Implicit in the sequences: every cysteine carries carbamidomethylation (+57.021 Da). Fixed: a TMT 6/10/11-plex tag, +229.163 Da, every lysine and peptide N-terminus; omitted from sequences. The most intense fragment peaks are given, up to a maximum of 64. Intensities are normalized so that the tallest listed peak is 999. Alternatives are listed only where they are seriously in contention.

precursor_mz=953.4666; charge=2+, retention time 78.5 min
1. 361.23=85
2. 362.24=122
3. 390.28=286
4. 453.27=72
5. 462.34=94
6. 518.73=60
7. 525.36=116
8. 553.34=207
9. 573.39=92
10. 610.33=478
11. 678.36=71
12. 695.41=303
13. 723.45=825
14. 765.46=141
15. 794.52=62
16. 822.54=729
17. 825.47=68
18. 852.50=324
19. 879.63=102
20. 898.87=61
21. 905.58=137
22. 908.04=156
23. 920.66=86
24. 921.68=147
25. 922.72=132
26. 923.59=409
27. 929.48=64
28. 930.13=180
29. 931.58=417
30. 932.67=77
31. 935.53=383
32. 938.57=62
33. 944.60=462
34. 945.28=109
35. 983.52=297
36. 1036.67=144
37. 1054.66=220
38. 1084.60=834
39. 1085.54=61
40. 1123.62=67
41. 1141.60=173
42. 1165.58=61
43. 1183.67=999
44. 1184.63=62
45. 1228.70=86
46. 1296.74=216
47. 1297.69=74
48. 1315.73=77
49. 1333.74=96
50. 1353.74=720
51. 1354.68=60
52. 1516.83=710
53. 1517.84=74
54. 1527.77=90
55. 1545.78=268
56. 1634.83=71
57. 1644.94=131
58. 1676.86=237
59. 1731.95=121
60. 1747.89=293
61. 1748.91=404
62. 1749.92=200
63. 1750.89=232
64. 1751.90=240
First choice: CYGIVTMSSSTEVSR [secure]
Chemical formula: C76[13C]4H133N20[15N]O28S2 | Calculated monoisotopic mass: 1904.9175 Da | Precursor error: +0.6 ppm | Matched intensity: 71% | Bond coverage: 13 of 14 | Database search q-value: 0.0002 | Organism: Homo sapiens | Stretches of unproven order: T11-E12
Interpreted peaks:
| m/z | ion |
|---|---|
| 361.23 | y3 |
| 362.24 | a1 |
| 390.28 | b1 |
| 525.36 | a2 |
| 553.34 | b2 |
| 573.39 | y5-H2O |
| 610.33 | b3 |
| 678.36 | y6 |
| 695.41 | a4 |
| 723.45 | b4 |
| 765.46 | y7 |
| 794.52 | a5 |
| 822.54 | b5 |
| 852.50 | y8 |
| 905.58 | b6-H2O |
| 923.59 | b6 |
| 944.60 | prec-H2O^2 |
| 983.52 | y9 |
| 1036.67 | b7-H2O |
| 1054.66 | b7 |
| 1084.60 | y10 |
| 1085.54 | y10 M+1 |
| 1123.62 | b8-H2O |
| 1141.60 | b8 |
| 1165.58 | y11-H2O |
| 1183.67 | y11 |
| 1184.63 | y11 M+1 |
| 1228.70 | b9 |
| 1296.74 | y12 |
| 1315.73 | b10 |
| 1353.74 | y13 |
| 1354.68 | y13 M+1 |
| 1516.83 | y14 |
| 1527.77 | b12-H2O |
| 1545.78 | b12 |
| 1644.94 | b13 |
| 1731.95 | b14 |

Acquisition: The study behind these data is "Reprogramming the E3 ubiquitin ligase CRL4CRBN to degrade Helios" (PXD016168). The sample was obtained from Homo sapiens. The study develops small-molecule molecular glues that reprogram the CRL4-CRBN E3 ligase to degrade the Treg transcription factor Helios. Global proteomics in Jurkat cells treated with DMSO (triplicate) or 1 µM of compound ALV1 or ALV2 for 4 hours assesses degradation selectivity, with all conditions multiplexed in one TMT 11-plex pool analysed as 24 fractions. Sample conditions: run type: fraction series; strain: Jurkat; material: cells; health: T-cell acute lymphoblastic leukemia cell line; time: 4 hours; tmt channels: vehicle (DMSO) x3, ALV1 1 µM, ALV2 1 µM; fraction: 15. The proteins were cleaved with trypsin. The measurements used Orbitrap Fusion Lumos as the mass spectrometer and CID for fragmentation. Expect fragment mass errors of up to 0.5 m/z.